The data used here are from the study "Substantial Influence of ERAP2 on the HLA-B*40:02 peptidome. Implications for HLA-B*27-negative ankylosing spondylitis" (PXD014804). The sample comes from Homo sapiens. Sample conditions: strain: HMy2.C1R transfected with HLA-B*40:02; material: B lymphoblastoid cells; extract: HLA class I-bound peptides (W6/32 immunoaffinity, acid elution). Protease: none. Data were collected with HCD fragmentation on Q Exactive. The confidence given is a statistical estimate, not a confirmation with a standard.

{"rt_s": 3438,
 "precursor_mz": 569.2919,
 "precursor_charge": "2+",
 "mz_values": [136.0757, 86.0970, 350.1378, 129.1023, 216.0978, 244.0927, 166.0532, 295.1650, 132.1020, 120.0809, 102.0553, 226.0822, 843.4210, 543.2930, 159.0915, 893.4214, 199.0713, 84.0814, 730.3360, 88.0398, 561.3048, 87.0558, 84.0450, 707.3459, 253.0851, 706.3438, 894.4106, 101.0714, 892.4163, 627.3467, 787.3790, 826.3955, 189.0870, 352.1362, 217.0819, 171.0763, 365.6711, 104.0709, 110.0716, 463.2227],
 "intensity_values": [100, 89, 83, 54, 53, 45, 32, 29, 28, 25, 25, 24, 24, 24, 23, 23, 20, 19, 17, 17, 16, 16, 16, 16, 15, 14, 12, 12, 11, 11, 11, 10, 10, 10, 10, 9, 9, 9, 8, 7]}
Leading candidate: SEKQEQLYL
Reliability: high, 99%
Modified residues: none; Calculated mass: 1136.5714 Da; Bond coverage: 4 of 8; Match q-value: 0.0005; From protein: SWI/SNF-related matrix-associated actin-dependent regulator of chromatin subfamily A containing DEAD/H box 1 (SMARCAD1, Q9H4L7); Residues: 744-752
Ions assigned: 84.0450 (immonium E-H2O); 84.0814 (immonium K-NH3); 86.0970 (immonium L/I); 101.0714 (immonium Q); 102.0553 (immonium E); 132.1020 (y1); 136.0757 (immonium Y); 189.0870 (a2); 199.0713 (b2-H2O); 217.0819 (b2); 295.1650 (y2); 365.6711 (b6++); 730.3360 (b6); 826.3955 (b7-NH3); 843.4210 (b7)